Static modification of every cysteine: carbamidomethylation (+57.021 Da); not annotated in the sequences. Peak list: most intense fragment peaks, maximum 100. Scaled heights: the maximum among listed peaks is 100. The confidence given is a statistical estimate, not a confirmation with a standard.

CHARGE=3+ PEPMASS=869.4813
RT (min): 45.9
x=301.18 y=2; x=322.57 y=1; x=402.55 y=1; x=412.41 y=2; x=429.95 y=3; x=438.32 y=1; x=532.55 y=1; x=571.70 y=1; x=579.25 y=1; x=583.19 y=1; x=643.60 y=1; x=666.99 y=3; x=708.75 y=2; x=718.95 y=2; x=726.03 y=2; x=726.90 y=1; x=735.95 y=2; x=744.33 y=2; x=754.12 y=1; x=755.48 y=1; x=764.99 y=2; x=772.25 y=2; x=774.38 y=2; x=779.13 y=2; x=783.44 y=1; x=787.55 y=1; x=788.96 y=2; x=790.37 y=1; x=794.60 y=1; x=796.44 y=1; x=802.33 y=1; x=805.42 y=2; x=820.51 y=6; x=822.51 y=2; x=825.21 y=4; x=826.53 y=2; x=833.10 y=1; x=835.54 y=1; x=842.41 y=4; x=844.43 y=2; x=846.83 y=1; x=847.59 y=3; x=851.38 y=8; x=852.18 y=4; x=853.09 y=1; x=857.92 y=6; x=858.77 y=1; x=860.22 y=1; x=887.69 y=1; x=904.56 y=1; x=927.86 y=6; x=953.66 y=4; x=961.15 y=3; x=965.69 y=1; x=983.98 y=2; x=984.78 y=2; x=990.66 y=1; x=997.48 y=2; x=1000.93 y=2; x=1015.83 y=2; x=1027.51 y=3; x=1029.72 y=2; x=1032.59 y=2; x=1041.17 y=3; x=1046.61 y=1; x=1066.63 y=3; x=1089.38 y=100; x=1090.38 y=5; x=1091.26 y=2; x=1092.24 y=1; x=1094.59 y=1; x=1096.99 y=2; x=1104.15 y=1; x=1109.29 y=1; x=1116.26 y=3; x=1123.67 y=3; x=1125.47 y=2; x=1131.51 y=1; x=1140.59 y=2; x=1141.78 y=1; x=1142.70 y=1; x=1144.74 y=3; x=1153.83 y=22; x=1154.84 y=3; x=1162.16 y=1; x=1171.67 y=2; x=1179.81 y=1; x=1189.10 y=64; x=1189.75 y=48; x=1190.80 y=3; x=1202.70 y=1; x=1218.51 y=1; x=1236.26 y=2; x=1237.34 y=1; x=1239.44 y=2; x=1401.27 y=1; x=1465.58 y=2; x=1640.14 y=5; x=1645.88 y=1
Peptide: TQAEPILVDGLGVGDIGNIVLNDRK
Confidence in the match: fairly high
Mods: none; Formula: C113H192N32O38; Theoretical neutral mass: 2605.4075 Da; Matched intensity: 51%; Cleavages seen: 6 of 24; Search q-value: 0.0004; Residues whose order the peaks leave open: T1-Q2, P5-L7, V8-D9, G10-D15, I16-K25
Fragment ions: {"b3": 301.18, "b14-H2O(2+)": 666.99, "y16(2+)": 820.51, "y18(2+)": 927.86, "y8-H2O": 953.66, "y21(2+)": 1089.38, "y10-H2O": 1123.67, "y22(2+)": 1153.83, "y23(2+)": 1189.10, "b15": 1465.58, "y16": 1640.14}

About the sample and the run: The study covers Acetobacterium wieringae and Anaerotignum neopropionicum DSM 3847. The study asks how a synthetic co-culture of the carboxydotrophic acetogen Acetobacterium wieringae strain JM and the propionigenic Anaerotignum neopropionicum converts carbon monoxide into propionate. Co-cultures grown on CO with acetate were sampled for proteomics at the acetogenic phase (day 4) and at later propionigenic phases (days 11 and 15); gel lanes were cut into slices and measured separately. Sample conditions: strain: Acetobacterium wieringae strain JM + Anaerotignum neopropionicum DSM 3847; material: cell pellet; treatment: carbon monoxide with 20 mM acetate; medium: basal medium with 1 mM formate, 0.1 g/L yeast extract, 20 mM acetate, CO/N2/CO2 (50:30:20) headspace; time: day 4; extract: SDS lysate, in-gel trypsin digest; fraction: gel slice 2. The peptides come from proteins digested with trypsin. Mass spectrometer: LTQ Orbitrap. Fragmentation method: CID. Fragment masses are of low resolution, good to about 0.5 m/z.